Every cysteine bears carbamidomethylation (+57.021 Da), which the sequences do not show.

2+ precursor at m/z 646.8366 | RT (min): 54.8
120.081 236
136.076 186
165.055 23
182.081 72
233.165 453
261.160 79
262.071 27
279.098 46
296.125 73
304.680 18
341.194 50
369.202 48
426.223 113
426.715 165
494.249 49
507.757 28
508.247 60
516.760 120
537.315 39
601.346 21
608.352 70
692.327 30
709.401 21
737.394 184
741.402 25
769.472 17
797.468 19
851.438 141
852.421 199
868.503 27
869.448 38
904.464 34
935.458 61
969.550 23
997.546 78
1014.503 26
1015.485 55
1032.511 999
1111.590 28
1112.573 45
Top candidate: LFPSRPVAENY
Confidence in the match: 0.99
PTMs: none
Chemical formula: C60H89N15O17
Calculated monoisotopic mass: 1291.6561 Da
Precursor error: +2.0 ppm
Bonds covered: 7 of 10
Measured neutral mass: 1291.659 Da
Order not fixed by the main ion series: L1-F2, S4-R5, P6-V7
Peak assignments: {"182.081": "y1 +Y", "296.125": "y2 +N", "692.327": "y6", "935.458": "y8 +SR", "1032.511": "y9 +P", "516.760": "y9^2+", "261.160": "b2 +LF", "601.346": "b5 +PSR", "797.468": "b7 +PV", "868.503": "b8 +A", "997.546": "b9 +E", "1111.590": "b10 +N", "279.098": "y2-NH3", "1014.503": "y9-H2O", "1015.485": "y9-NH3", "507.757": "y9-H2O^2+", "508.247": "y9-NH3^2+", "233.165": "a2", "769.472": "a7", "969.550": "a9", "341.194": "int PSR", "537.315": "int PSRPV", "608.352": "int PSRPVA", "120.081": "immonium F", "136.076": "immonium Y"}

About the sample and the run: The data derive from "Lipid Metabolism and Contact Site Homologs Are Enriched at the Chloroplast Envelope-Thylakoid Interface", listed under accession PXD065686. This sample is of Lathyrus oleraceus origin. The sample: material: chloroplast membrane fraction; extract: sucrose gradient membrane fraction, in-gel tryptic digest. Proteins were subjected to digestion with trypsin. Data were collected on Orbitrap Eclipse.